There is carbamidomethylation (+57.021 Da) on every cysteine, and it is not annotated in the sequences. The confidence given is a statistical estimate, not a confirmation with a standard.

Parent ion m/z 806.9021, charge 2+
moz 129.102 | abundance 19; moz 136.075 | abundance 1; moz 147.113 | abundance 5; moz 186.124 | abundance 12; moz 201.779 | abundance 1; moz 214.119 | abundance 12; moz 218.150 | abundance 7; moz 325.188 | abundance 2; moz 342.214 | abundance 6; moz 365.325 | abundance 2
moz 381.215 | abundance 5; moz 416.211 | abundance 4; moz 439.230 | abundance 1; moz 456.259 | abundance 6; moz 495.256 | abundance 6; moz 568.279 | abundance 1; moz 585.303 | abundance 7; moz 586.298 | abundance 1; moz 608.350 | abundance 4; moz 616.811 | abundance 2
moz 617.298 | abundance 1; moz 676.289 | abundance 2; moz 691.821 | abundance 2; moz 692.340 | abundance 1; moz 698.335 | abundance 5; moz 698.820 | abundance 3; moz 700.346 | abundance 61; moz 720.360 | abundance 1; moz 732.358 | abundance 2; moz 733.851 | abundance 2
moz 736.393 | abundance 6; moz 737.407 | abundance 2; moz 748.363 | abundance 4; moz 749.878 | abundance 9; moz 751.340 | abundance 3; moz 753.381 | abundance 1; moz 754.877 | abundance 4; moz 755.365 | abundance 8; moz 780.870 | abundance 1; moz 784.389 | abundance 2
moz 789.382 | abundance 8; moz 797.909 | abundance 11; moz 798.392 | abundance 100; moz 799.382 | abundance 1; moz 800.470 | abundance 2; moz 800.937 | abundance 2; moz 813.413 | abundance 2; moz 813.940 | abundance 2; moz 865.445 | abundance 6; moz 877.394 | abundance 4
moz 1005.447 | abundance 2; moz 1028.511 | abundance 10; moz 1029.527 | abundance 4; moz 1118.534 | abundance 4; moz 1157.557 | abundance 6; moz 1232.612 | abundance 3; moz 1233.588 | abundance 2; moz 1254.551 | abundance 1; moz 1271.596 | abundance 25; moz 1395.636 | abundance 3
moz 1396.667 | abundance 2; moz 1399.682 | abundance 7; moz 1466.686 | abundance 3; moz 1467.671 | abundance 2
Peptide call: NVKNEYEQLNYAK
Probability: 99%
Chemical formula: C71H109N19O24; Monoisotopic mass: 1611.7893 Da; Matched intensity: 85%; Bonds covered: 12 of 12; Neutral mass: 1611.790 Da
Labelled peaks:
147.11  y1
218.15  y2
381.22  y3
495.26  y4
608.35  y5
736.39  y6
865.45  y7
1028.51  y8
1157.56  y9
1271.60  y10
1399.68  y11
700.35  y11²⁺
749.88  y12²⁺
214.12  b2
342.21  b3
456.26  b4
585.30  b5
748.36  b6
877.39  b7
1005.45  b8
1118.53  b9
1232.61  b10
616.81  b10²⁺
1395.64  b11
698.34  b11²⁺
1466.69  b12
733.85  b12²⁺
129.10  y1-H2O
1254.55  y10-NH3
691.82  y11-NH3²⁺
325.19  b3-NH3
439.23  b4-NH3
568.28  b5-NH3
186.12  a2
797.91  precursor-H2O²⁺
798.39  precursor-NH3²⁺
136.08  immonium Y

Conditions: Recorded for this sample: run type: standard. Precursor fragmentation: HCD. These are synthetic peptides, not a digest.